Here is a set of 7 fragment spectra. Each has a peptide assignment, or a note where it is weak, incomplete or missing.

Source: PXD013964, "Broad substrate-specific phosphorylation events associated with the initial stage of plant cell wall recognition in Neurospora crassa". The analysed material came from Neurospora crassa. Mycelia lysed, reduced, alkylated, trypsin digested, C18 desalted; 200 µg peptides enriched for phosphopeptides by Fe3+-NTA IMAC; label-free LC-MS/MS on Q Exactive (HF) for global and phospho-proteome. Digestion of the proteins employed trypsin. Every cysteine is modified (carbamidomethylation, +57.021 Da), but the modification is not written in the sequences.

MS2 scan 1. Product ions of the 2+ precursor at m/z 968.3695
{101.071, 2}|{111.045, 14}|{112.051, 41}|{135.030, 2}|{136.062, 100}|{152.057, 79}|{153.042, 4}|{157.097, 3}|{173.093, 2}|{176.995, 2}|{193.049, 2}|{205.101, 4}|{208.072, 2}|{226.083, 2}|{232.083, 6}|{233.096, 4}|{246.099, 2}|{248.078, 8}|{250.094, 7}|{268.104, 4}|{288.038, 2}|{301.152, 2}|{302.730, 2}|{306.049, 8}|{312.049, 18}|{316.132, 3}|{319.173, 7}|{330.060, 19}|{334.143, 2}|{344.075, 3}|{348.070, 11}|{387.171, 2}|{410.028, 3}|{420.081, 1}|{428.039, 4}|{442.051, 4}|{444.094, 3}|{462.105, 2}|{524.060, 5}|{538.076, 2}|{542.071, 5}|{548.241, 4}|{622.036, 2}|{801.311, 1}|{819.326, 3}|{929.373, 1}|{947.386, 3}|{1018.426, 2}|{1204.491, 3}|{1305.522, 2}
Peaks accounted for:
* 101.07 = imm Q
* 205.10 = a2
* 233.10 = b2
* 316.13 = b3-18
* 319.17 = y3
* 334.14 = b3
* 387.17 = b4-18
* 548.24 = y5
* 819.33 = y8-98
* 947.39 = y10-98
* 1018.43 = y11-98
* 1204.49 = y13-98
* 1305.52 = y14-98
Rank 1: TMTAQTGEAGASS[+79.9663]DNDGSR (prob. 45%); or TMTAQTGEAGAS[+79.9663]SDNDGSR (prob. 45%)

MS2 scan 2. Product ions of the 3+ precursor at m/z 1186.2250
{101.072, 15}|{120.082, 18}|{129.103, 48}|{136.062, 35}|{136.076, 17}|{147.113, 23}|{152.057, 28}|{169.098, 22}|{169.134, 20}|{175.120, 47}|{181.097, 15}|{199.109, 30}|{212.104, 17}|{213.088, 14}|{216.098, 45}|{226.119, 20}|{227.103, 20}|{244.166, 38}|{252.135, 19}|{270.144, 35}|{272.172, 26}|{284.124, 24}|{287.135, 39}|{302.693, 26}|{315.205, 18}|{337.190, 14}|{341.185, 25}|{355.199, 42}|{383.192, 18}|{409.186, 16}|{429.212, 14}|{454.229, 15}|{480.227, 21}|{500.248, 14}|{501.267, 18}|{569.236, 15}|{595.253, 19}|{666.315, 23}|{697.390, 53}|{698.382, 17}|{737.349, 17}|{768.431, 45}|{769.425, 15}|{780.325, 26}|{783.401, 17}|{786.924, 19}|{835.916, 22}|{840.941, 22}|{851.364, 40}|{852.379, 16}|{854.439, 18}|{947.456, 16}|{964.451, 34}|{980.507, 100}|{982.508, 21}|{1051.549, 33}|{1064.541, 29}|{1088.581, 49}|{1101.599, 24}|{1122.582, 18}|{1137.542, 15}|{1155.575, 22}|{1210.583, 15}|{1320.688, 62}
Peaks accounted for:
* 101.07 = imm Q
* 136.08 = imm Y
* 175.12 = y1
* 216.10 = b2
* 287.14 = b3
* 429.21 = b5
* 500.25 = b6
* 1064.54 = y9
* 1210.58 = y23^2+
Rank 1: SQAAAASGASS[+79.9663]PAPNASPAPASSAYNKPYTGDVEKR (prob. 25%); or SQAAAASGAS[+79.9663]SPAPNASPAPASSAYNKPYTGDVEKR (prob. 10%); or SQAAAASGASSPAPNAS[+79.9663]PAPASSAYNKPYTGDVEKR (prob. 10%); or SQAAAASGASSPAPNASPAPASS[+79.9663]AYNKPYTGDVEKR (prob. 5%)

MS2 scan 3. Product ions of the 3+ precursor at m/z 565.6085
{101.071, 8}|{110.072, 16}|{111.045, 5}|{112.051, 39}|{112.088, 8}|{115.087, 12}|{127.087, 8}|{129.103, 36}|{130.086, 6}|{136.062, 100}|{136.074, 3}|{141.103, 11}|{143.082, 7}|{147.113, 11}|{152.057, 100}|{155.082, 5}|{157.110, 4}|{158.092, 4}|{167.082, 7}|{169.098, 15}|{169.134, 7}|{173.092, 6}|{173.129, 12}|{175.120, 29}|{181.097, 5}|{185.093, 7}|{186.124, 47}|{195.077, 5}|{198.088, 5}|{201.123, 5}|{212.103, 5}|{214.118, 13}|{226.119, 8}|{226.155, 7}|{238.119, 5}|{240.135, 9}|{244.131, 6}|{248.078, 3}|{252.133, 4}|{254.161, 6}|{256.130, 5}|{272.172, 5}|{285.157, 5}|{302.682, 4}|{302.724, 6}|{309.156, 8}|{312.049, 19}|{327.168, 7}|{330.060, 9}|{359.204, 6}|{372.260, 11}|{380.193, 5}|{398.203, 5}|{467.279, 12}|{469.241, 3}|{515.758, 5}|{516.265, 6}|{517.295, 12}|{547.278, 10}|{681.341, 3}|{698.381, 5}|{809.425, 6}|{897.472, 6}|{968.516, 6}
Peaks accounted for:
* 101.07 = imm Q
* 129.10 = y1-18
* 130.09 = y1-17
* 147.11 = y1
* 186.12 = a2
* 214.12 = b2
* 285.16 = b3
* 372.26 = y3
* 681.34 = y6
* 698.38 = y7-98
* 897.47 = y9-98
* 968.52 = y10-98
Rank 1: NVAATTAAAQDGAT[+79.9663]PKK (prob. 90%)
Bond coverage: 5 of 16

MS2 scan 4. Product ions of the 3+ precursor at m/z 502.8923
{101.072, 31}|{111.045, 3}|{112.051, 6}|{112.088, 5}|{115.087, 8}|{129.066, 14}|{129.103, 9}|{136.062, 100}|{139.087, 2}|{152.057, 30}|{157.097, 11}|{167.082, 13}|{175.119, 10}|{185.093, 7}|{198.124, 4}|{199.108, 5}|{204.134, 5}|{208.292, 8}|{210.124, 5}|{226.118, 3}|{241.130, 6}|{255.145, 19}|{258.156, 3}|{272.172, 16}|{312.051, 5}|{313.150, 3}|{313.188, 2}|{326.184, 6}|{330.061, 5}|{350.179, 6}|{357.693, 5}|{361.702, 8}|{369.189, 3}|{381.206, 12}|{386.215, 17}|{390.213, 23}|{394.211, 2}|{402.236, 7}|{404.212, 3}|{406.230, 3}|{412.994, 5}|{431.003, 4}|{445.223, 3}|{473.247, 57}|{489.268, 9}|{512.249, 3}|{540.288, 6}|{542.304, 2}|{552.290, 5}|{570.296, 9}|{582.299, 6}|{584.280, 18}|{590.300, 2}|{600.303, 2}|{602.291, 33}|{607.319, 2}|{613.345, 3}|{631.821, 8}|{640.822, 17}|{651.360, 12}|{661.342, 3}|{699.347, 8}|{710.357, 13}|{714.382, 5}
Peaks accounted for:
* 101.07 = a2
* 112.09 = imm R-17
* 129.07 = b2
* 157.10 = internal PS-28
* 167.08 = internal PS-18
* 175.12 = y1
* 185.09 = internal PS
* 255.15 = y2-17
* 258.16 = internal TR
* 272.17 = y2
* 350.18 = y6^2+
* 369.19 = b4-17
* 386.22 = b4
* 404.21 = b9-98^2+
* 473.25 = y4
* 512.25 = b11-98^2+
* 542.30 = a6
* 552.29 = b6-18
* 570.30 = b6
* 584.28 = y5-18
* 590.30 = y11-98^2+
* 602.29 = y5
* 640.82 = y12-98^2+
* 699.35 = y6
* 710.36 = b8-98
Rank 1: GATRPSAS[+79.9663]PESNPR (prob. 95%)
Bond coverage: 8 of 13

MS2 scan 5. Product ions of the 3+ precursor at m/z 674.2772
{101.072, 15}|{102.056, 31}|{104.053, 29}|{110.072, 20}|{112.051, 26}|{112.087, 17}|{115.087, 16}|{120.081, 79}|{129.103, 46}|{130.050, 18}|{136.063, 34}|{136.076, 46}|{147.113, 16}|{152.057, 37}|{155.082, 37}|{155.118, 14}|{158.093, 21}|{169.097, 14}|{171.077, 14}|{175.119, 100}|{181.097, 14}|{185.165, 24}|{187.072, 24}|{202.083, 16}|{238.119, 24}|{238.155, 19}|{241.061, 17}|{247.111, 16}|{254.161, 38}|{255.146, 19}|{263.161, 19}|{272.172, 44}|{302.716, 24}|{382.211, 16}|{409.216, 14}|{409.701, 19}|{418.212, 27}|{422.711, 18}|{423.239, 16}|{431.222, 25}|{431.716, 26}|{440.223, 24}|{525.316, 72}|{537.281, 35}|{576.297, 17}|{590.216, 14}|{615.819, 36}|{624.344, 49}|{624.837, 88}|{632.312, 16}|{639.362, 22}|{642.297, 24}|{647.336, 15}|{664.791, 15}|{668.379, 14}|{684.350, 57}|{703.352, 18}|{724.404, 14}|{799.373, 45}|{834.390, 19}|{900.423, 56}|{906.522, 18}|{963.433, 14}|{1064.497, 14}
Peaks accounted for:
* 101.07 = imm Q
* 112.09 = imm R-17
* 120.08 = imm F
* 158.09 = y1-17
* 175.12 = y1
* 423.24 = y3
* 537.28 = y4
* 642.30 = b6-98
* 684.35 = y5
* 799.37 = y6
* 900.42 = y7
Rank 1: SRQS[+79.9663]SNT[+79.9663]SLTDFNTFR (prob. 15%); or SRQSS[+79.9663]NT[+79.9663]SLTDFNTFR (prob. 15%); or SRQSS[+79.9663]NTS[+79.9663]LTDFNTFR (prob. 15%); or SRQS[+79.9663]SNTS[+79.9663]LTDFNTFR (prob. 15%)

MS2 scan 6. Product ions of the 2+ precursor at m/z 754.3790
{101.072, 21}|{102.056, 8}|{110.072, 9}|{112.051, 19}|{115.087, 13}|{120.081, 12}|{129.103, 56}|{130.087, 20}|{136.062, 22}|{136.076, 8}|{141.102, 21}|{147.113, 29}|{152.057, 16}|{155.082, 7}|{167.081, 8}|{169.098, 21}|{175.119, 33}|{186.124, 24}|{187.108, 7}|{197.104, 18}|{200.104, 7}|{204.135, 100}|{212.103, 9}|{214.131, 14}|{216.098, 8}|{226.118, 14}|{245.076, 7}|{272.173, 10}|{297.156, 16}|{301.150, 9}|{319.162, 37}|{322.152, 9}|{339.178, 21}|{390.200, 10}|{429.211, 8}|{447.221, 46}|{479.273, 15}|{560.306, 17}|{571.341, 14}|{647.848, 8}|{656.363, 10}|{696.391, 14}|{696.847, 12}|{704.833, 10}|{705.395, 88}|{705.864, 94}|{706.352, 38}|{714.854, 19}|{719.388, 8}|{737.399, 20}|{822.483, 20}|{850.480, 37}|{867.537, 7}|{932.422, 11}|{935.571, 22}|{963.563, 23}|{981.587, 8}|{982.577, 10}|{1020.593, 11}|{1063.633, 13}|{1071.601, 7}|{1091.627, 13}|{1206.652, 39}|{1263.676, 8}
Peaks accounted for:
* 129.10 = y1-18
* 130.09 = y1-17
* 147.11 = y1
* 186.12 = y2-18
* 187.11 = y2-17
* 204.14 = y2
* 301.15 = y3-18
* 319.16 = y3
* 339.18 = b3-98
* 390.20 = y4
* 429.21 = y5-18
* 447.22 = y5
* 560.31 = y6
* 656.36 = y7-17
* 705.40 = p-98^2+
* 737.40 = b7-98
* 850.48 = b8-98
* 963.56 = b9-98
* 1020.59 = b10-98
* 1071.60 = y11
* 1091.63 = b11-98
* 1206.65 = b12-98
* 1263.68 = b13-98
Rank 1: [+42.0106]-AS[+79.9663]RPTVTIIGADGK (prob. 95%)
Bond coverage: 7 of 13

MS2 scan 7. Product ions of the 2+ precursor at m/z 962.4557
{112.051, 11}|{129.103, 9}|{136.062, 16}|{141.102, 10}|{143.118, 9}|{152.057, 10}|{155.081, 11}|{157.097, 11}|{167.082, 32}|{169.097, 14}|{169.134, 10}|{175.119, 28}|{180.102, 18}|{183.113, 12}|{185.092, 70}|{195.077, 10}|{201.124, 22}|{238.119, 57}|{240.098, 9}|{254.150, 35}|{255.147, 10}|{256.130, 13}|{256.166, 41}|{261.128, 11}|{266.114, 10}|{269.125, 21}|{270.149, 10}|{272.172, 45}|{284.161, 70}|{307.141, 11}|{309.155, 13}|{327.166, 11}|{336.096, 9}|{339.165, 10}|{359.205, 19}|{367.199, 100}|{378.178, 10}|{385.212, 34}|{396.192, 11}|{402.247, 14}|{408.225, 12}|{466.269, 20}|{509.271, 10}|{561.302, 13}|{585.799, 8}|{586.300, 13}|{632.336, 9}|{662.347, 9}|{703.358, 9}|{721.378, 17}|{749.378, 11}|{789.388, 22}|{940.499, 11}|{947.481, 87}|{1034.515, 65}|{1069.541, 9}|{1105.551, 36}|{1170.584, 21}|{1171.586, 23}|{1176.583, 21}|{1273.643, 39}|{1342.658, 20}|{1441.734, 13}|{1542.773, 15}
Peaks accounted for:
* 141.10 = internal PA-28
* 157.10 = a2
* 167.08 = b2-18
* 169.10 = internal PA
* 175.12 = y1
* 183.11 = internal VT-18
* 185.09 = b2
* 201.12 = internal VT
* 238.12 = internal ASP-18
* 255.15 = y2-17
* 256.13 = internal ASP
* 256.17 = a3
* 272.17 = y2
* 284.16 = b3
* 327.17 = internal PAAS
* 336.10 = internal S[+79.9663]PA
* 359.21 = y3
* 367.20 = b4-18
* 385.21 = b4
* 466.27 = b5-18
* 561.30 = y5
* 662.35 = y6
* 749.38 = y7
* 947.48 = y9
* 1034.52 = y10
* 1105.55 = y11
* 1176.58 = y12
* 1273.64 = y13
* 1342.66 = y14-98
* 1441.73 = y15-98
* 1542.77 = y16-98
Rank 1: [+42.0106]-AAVTVS[+79.9663]PAASPTSTTTSPR (prob. 99%)
Bond coverage: 14 of 18